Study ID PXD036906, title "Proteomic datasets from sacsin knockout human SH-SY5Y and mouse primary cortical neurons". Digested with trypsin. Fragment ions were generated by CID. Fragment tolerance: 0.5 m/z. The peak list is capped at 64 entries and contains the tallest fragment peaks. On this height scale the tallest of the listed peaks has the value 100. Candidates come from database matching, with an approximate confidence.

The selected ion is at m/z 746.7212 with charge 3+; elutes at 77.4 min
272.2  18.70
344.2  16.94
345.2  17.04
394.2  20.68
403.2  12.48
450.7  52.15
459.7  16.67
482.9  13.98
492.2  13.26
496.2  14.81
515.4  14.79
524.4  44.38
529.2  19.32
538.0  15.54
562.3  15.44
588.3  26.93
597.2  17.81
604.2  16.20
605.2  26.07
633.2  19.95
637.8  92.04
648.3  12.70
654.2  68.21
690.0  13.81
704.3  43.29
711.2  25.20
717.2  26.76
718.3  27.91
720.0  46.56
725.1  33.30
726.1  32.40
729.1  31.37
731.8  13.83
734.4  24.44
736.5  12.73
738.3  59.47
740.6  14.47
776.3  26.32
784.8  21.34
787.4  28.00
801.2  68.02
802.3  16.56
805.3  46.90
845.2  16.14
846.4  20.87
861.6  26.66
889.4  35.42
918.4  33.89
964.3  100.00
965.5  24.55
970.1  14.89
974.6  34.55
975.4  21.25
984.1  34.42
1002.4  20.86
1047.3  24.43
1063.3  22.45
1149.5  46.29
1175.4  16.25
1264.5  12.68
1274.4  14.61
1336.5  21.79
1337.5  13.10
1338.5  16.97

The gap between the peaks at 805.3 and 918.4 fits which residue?
Spacing 113.1 -> leucine or isoleucine (L/I), residue mass 113.1.

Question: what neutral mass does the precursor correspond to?
That works out to 2237.142 Da: (m/z − 1.00728) × 3.

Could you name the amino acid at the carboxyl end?
R, arginine.

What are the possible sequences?
1. [TMT6plex]-QGFAATLEQVYFGTSHPR: 0.99

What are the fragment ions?
y8 964.3, b10++ 637.8, y6 654.2, y7 801.2, b6 805.3, b5 704.3, b16++ 984.1, b7 918.4, b6-H2O 787.4, b9++ 588.3, y12++ 717.2, a4 605.2, b8 1047.3, y9 1063.3, b4 633.2, y5 597.2, y7 isotope 802.3, b9 1175.4, b3 562.3, y4 496.2, prec-H2O+++ 740.6

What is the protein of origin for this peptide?
Ceramide glucosyltransferase (Ugcg, O88693), residues 178 to 195.